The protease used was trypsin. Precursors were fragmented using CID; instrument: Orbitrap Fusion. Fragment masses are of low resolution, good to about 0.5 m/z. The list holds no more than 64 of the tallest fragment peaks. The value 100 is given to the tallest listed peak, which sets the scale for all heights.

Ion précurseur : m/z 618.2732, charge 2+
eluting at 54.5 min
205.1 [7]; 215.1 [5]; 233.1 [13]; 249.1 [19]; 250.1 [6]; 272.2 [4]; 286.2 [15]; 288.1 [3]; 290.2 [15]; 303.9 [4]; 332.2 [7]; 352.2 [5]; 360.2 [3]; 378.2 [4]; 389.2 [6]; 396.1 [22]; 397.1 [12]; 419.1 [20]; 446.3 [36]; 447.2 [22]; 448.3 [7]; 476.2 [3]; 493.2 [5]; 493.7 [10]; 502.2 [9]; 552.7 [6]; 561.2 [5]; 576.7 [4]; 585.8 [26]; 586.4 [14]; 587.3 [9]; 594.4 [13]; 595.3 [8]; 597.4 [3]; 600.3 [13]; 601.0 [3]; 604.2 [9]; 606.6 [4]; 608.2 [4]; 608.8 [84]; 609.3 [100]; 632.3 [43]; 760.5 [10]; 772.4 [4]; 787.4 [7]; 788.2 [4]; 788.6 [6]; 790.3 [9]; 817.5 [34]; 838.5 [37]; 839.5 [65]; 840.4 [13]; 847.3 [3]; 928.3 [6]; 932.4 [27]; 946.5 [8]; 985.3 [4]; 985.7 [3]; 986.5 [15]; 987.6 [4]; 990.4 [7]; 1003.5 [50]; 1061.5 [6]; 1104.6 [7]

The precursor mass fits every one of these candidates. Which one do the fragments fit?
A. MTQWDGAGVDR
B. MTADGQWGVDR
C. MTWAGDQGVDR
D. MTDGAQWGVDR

Option B. How many b and y ions match? 13 for A, 20 for B, 15 for C and 16 for D.

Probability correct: 99%
Matched peaks: 205.1 [a2], 215.1 [b2-H2O], 233.1 [b2], 272.2 [y2-H2O], 286.2 [b3-H2O], 290.2 [y2], 389.2 [y3], 419.1 [b4], 446.3 [y4], 476.2 [b5], 502.2 [y9^2], 604.2 [b6], 609.3 [precursor-H2O^2], 632.3 [y5], 760.5 [y6], 772.4 [b7-H2O], 790.3 [b7], 817.5 [y7], 847.3 [b8], 928.3 [b9-H2O], 932.4 [y8], 946.5 [b9], 986.5 [y9-NH3], 987.6 [y9-NH3+i], 1003.5 [y9], 1061.5 [b10], 1104.6 [y10]